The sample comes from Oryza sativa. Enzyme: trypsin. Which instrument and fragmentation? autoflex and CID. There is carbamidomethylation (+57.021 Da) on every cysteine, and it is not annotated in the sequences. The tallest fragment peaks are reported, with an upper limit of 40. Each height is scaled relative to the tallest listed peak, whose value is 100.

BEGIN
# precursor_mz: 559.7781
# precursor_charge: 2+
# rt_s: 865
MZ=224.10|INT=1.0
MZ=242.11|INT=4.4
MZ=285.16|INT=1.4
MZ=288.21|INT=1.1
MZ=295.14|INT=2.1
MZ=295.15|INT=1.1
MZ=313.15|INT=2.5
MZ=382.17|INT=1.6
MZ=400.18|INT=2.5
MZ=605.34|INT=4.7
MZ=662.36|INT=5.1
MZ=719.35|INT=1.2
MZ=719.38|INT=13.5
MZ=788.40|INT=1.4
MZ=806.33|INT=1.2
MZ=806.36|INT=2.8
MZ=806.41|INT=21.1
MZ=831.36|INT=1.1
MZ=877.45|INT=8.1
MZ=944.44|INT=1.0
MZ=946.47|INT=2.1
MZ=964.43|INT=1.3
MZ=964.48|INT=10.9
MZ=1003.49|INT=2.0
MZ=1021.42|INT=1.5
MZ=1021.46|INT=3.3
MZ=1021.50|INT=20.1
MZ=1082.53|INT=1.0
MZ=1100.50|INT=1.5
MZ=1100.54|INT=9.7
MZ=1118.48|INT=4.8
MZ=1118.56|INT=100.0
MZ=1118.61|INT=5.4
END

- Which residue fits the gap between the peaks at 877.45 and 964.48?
  The observed gap, 87.03, agrees with the residue mass of serine (S), 87.03.

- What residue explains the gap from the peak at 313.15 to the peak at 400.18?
  Gap of 87.03 observed, consistent with residue mass 87.03 for serine (S).

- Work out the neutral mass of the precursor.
  M = (m/z − 1.00728) × 2 = 1117.542 Da.

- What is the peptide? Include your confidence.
  PGSASGGPGYIR 0.99

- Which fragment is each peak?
  605.34 y5; 662.36 y6; 719.38 y7; 806.41 y8; 877.45 y9; 964.48 y10; 1021.50 y11; 242.11 b3; 313.15 b4; 400.18 b5; 831.36 b10; 944.44 b11; 788.40 y8-H2O; 946.47 y10-H2O; 1003.49 y11-H2O; 224.10 b3-H2O; 295.14 b4-H2O; 382.17 b5-H2O; 285.16 a4; 1118.56 prec